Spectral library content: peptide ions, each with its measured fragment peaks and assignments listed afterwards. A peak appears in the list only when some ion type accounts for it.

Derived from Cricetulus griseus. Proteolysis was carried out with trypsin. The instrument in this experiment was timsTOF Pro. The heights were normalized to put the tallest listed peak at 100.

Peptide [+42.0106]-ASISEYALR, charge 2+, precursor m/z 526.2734
    136.077 ... 100 [imm Y]
    175.119 ... 8 [y1]
    189.088 ... 8 [internal SE-CO]
    217.082 ... 3 [internal SE]
    271.178 ... 3 [y2-NH3]
    288.204 ... 2 [y2]
    380.147 ... 4 [internal SEY]
    505.281 ... 3 [y4-NH3]
    522.298 ... 9 [y4]
    633.339 ... 1 [y5-H2O]
    651.345 ... 9 [y5]
    738.378 ... 58 [y6]
    851.462 ... 2 [y7]
Probability correct: 0.99